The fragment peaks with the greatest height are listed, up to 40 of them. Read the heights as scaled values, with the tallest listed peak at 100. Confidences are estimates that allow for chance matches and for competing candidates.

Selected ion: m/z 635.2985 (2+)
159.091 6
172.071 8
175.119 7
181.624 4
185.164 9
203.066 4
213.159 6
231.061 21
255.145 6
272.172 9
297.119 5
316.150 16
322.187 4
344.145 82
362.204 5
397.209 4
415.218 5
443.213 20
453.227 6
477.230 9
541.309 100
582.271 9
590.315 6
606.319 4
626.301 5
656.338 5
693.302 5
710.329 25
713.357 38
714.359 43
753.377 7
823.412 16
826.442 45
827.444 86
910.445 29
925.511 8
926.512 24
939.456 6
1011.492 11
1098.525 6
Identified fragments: 175.119 = y(1) +R, 322.187 = y(2) +F, 453.227 = y(3) +M, 582.271 = y(4) +E, 710.329 = y(5) +Q, 823.412 = y(6) +I, 910.445 = y(7) +S, 1011.492 = y(8) +T, 1098.525 = y(9) +S, 172.071 = b(2) +GN, 693.302 = y(5)-NH3
What it could be:
1. GNSTSIQEMFR, 99%
PTMs: none | Calculated mass: 1268.5819 Da | Precursor mass error: +0.4 ppm | Intensity explained: 18% | Measured neutral mass: 1268.582 Da | Specificity: one end was not made by the enzyme

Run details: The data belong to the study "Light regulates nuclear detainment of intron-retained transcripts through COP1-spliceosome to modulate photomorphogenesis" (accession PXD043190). Origin (species): Arabidopsis thaliana. Conditions of this sample: genotype: DCS3 overexpression (HA tag); treatment: immunoprecipitation bait DCS3 (HA tag). Proteolysis was carried out with trypsin. Instrument and fragmentation method: Orbitrap Fusion, HCD.